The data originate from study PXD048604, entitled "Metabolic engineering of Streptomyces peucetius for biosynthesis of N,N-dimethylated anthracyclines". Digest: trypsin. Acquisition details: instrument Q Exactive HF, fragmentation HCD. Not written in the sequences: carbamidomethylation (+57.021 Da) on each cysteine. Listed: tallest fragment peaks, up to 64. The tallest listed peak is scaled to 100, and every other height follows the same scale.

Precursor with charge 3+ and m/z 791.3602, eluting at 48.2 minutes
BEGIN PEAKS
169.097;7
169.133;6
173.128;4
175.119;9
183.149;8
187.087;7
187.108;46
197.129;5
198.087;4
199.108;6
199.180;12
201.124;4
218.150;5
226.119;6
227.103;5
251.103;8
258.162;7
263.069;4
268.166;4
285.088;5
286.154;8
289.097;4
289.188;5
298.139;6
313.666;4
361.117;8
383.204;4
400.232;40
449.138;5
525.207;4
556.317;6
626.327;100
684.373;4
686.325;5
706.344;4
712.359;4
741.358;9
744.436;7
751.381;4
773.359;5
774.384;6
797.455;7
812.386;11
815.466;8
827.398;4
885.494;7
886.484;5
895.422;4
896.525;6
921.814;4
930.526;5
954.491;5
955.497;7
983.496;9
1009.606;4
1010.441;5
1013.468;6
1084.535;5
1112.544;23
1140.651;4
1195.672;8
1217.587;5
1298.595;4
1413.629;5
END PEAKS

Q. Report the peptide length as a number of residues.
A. The peptide is 20 residues long.

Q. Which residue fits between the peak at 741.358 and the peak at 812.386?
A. The peaks are 71.028 apart, matching alanine (A) with residue mass 71.037.

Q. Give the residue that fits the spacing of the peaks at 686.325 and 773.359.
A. Here the gap is 87.034, a match for serine (S) with its residue mass of 87.032.

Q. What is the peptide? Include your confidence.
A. VWDERSPLEWDM(+15.99)ADPEPAGR
Posterior probability: 99%

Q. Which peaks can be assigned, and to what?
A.
- y6, 626.33
- y4, 400.23
- b9, 1112.54
- y8, 812.39
- y7, 741.36
- b8, 983.50
- y1, 175.12
- b2, 286.15
- a8, 955.50
- a2, 258.16
- int PA, 169.10
- int PAG, 226.12
- int PE-CO, 199.11
- int EPA, 298.14
- int PE, 227.10
- b5, 686.33
- b6, 773.36
- b11, 1413.63
- y6²⁺, 313.67
- int DM(+15.99), 263.07
- y9-CH4SO, 895.42
- y4-NH3, 383.20

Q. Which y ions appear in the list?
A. y1, y4, y6, y7 and y8.

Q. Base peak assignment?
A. The annotation at m/z 626.327 is y6, which stands for the last 6 residues (PEPAGR), charge 1+.